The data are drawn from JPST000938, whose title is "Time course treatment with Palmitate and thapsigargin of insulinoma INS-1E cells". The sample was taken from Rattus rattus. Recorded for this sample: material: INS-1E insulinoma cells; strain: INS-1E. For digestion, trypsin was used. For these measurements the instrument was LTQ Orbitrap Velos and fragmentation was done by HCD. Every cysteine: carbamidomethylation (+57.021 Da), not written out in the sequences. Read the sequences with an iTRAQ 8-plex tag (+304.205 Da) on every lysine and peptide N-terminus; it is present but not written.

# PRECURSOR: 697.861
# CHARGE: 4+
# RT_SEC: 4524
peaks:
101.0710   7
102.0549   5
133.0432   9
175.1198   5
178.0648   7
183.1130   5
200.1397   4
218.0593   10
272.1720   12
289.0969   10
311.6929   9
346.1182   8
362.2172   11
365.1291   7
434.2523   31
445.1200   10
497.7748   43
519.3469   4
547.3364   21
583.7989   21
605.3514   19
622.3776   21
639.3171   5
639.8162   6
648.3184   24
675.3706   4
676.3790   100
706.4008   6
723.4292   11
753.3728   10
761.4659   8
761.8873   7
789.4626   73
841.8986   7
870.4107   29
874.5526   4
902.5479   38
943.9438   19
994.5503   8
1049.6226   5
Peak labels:
y1 +R 175.1198
y2 +P 272.1720
y5 +PPR 622.3776
y5^2 311.6929
y6 +T 723.4292
y6^2 362.2172
y9 +AAE 994.5503
y9^2 497.7748
y11^2 +GD 583.7989
y12^2 +E 648.3184
y14^2 +QV 761.8873
y15^2 +C 841.8986
y16^2 +G 870.4107
y17^2 +F 943.9438
b1 +E 434.2523
b2 +L 547.3364
b3 +E 676.3790
b4 +L 789.4626
b5 +L 902.5479
b6 +F 1049.6226
y5-NH3 605.3514
y6-NH3 706.4008
y12-H2O^2 639.3171
y12-NH3^2 639.8162
y14-NH3^2 753.3728
a2 519.3469
a4 761.4659
a5 874.5526
int(GC) 218.0593
int(CQ) 289.0969
int(GCQ) 346.1182
int(FGC) 365.1291
immonium Q 101.0710
immonium E 102.0549
immonium C(cam) 133.0432
Interpretation: ELELLFGCQVEGDAAETPPRPR
Conf.: high, 99%
Molecular formula: C114[13C]7H194N33[15N]O39S | Calculated monoisotopic mass: 2787.4168 Da | Share of listed intensity explained: 95% | Cleavages seen: 15 of 21 | Source protein: Dual specificity mitogen-activated protein kinase kinase 1 (Map2k1, Q01986) | Protein positions: 270-291 | Measured neutral mass: 2787.415 Da